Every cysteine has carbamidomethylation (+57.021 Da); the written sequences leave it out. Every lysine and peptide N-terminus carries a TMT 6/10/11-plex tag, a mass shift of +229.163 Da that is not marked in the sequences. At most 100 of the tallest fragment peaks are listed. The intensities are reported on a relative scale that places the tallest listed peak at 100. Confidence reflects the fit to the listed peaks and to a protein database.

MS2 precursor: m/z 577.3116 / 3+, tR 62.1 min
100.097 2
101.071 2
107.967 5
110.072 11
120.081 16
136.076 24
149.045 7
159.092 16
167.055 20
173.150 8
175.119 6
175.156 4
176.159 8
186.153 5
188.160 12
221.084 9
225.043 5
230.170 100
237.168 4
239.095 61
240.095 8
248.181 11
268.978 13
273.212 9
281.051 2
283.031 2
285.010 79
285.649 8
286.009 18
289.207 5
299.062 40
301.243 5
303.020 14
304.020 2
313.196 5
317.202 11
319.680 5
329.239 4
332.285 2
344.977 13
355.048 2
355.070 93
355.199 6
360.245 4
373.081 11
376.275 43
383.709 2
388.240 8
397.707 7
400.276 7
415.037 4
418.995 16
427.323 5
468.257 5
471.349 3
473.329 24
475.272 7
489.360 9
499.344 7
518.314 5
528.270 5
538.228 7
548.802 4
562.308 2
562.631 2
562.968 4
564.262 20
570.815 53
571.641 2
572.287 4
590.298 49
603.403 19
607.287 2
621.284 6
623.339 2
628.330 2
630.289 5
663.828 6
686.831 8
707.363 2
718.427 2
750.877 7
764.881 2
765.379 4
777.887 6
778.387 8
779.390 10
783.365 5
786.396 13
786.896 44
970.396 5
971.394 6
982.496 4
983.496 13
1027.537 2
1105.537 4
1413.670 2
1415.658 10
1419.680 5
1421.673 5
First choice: SASDLTWDNLK with a sodium ion in place of a proton (+21.982 Da); the site is not settled (0.90)
From protein: Serotransferrin (TF, P02787)
Peak assignments: 159.09 -> imm W, 230.17 -> cleaved tag, 289.21 -> a1, 317.20 -> b1, 360.25 -> a2, 376.28 -> y1, 388.24 -> b2, 471.35 -> y2-H2O, 475.27 -> b3, 489.36 -> y2, 562.31 -> y7-NH3++, 570.82 -> y7++, 572.29 -> b4-H2O, 590.30 -> b4, 603.40 -> y3, 628.33 -> y8++, 707.36 -> y10++, 1027.54 -> y6

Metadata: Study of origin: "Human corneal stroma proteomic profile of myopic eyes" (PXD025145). Derived from Homo sapiens. Experimental condition: run type: fraction series; material: corneal stroma tissue (surgical lenticule); clinical group: myopia; tmt channels: low myopia (3 pools) and high myopia (3 pools); fraction: fraction 11. Enzyme used for proteolysis: trypsin. MS2 spectra: HCD, acquired on Q Exactive.